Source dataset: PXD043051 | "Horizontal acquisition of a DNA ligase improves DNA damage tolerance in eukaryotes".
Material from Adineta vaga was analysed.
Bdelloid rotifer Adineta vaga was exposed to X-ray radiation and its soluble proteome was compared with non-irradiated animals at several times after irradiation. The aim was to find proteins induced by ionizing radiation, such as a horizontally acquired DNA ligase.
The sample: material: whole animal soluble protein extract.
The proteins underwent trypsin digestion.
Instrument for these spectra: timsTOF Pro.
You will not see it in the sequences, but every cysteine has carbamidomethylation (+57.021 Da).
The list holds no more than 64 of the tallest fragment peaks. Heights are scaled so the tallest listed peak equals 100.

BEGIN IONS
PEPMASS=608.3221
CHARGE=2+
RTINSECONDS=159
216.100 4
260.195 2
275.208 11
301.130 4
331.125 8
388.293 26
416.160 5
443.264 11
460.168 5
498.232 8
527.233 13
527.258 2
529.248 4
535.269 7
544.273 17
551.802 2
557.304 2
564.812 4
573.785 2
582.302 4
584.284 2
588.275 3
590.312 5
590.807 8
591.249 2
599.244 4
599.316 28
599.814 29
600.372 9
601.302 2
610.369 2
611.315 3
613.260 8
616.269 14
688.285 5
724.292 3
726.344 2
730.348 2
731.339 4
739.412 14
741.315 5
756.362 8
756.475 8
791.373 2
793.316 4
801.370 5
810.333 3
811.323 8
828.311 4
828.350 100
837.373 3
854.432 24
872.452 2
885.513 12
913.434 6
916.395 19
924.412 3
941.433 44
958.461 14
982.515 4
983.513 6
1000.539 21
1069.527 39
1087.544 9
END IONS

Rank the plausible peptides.
SQDERPDIKK - 99%

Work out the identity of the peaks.
275.208 (y(2)), 388.293 (y(3)), 600.372 (y(5)), 756.475 (y(6)), 885.513 (y(7)), 443.264 (y(7)(2+)), 1000.539 (y(8)), 564.812 (y(9)(2+)), 216.100 (b(2)), 331.125 (b(3)), 460.168 (b(4)), 616.269 (b(5)), 828.350 (b(7)), 941.433 (b(8)), 1069.527 (b(9)), 535.269 (b(9)(2+)), 983.513 (y(8)-17), 599.244 (b(5)-17), 810.333 (b(7)-18), 811.323 (b(7)-17), 924.412 (b(8)-17), 588.275 (a(5)), 913.434 (a(8)), 599.316 (p-18(2+)), 599.814 (p-17(2+)), 498.232 (int(DERP))

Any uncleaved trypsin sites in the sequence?
1, on the C-terminal side of K9.

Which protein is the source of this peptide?
HMG box domain-containing protein (EDS130_LOCUS578, A0A813MGG2, Adineta ricciae), residues 30 to 39 (shared; other genes: 9).